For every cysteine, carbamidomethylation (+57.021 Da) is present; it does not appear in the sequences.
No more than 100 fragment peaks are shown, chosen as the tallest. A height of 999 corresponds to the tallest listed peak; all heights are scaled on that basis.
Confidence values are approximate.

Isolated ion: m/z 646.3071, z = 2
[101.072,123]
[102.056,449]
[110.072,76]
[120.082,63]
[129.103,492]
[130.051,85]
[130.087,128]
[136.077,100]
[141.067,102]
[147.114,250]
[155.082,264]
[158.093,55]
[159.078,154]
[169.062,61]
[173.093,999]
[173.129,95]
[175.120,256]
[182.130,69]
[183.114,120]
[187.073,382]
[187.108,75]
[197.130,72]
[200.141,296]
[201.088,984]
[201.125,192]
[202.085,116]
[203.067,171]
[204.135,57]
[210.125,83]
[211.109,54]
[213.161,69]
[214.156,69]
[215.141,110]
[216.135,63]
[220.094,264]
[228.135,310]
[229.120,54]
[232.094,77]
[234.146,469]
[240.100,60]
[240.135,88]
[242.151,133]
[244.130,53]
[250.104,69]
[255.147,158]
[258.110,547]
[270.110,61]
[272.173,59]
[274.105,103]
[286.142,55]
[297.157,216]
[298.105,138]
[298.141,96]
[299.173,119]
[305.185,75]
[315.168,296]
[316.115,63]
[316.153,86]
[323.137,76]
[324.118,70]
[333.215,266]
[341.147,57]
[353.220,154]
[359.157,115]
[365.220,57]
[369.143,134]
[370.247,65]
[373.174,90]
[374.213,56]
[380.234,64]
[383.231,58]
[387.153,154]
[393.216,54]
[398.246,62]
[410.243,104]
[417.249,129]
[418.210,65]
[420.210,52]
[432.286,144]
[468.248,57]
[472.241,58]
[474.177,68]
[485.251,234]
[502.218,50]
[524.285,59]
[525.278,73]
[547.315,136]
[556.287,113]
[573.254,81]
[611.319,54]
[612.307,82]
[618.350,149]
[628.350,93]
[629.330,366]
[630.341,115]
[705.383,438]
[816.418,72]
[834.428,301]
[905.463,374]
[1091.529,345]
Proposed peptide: AEGEAESADVVSK [secure, 99%]
Error: +4.4 ppm
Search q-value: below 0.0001
Order not fixed by the main ion series: A1-E2
Interpreted peaks: 147.114: y1, 234.146: y2, 333.215: y3, 432.286: y4, 547.315: y5, 618.350: y6, 705.383: y7, 834.428: y8, 905.463: y9, 1091.529: y11, 201.088: b2, 258.110: b3, 387.153: b4, 129.103: y1-H2O, 130.087: y1-NH3, 216.135: y2-H2O, 816.418: y8-H2O, 240.100: b3-H2O, 369.143: b4-H2O, 173.093: a2, 359.157: a4, 274.105: SAD internal, 286.142: ADV internal, 298.105: EGE-H2O internal, 316.115: EGE internal, 373.174: SADV internal, 102.056: imm. E

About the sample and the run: Species of origin: Candida albicans. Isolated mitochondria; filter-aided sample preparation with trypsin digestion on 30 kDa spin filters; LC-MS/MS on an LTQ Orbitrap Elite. Sample details: material: isolated mitochondria; extract: FASP trypsin digest. For digestion, trypsin was used. MS instrument: LTQ Orbitrap Elite | fragmentation: HCD.